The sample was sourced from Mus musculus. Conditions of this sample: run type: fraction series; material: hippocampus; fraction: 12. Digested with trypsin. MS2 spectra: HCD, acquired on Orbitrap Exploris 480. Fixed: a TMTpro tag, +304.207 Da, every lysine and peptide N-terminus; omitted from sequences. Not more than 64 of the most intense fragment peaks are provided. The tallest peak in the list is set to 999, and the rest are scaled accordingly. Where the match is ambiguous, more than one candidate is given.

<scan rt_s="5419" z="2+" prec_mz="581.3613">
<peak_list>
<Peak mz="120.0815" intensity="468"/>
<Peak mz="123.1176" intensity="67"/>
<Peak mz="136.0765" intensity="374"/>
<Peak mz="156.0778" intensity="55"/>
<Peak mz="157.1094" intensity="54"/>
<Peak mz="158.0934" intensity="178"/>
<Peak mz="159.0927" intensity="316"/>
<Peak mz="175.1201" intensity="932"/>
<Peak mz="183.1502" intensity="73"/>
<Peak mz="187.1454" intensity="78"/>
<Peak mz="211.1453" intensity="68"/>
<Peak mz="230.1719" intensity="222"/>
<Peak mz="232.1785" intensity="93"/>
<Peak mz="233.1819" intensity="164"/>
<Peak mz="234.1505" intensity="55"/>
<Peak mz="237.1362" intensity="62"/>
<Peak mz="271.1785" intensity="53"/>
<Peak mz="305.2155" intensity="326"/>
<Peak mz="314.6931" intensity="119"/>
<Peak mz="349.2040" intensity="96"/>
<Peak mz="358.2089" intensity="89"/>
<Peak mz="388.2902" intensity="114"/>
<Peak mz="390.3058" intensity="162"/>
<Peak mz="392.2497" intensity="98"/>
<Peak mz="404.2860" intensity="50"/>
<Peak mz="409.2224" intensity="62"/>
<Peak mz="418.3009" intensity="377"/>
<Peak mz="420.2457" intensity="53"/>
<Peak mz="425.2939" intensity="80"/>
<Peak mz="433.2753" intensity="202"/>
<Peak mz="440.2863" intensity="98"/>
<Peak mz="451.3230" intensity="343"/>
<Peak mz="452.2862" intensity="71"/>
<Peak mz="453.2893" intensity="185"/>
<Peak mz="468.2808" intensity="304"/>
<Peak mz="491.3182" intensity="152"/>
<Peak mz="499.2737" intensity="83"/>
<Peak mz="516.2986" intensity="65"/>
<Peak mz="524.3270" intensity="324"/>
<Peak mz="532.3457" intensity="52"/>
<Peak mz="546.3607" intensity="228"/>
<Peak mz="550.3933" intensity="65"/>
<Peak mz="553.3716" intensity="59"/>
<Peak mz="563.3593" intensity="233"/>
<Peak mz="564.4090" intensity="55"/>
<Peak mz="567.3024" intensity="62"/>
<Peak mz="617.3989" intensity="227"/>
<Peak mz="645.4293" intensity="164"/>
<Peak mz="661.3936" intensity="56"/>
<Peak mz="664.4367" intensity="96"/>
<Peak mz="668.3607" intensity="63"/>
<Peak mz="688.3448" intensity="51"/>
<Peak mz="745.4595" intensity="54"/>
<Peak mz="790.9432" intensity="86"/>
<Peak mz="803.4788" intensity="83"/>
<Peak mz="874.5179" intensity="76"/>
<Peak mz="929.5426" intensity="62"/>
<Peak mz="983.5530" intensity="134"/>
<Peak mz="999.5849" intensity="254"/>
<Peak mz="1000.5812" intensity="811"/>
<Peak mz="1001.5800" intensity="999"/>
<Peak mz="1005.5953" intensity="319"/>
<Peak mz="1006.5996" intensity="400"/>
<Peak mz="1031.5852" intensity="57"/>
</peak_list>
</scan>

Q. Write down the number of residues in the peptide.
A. Peptide length = 7 residues.

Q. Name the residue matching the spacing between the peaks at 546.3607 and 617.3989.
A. The gap equals 71.0382 and corresponds to alanine (A), which has a residue mass of 71.0371.

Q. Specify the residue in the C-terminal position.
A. Arginine (R)

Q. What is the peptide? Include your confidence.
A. QIAWALR [0.98]

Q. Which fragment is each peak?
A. [(157.1094, "y1-H2O"), (158.0934, "y1-NH3"), (159.0927, "imm(W)"), (175.1201, "y1"), (271.1785, "y2-NH3"), (305.2155, "whole tag"), (433.2753, "b1"), (546.3607, "b2"), (617.3989, "b3"), (803.4788, "b4"), (874.5179, "b5")]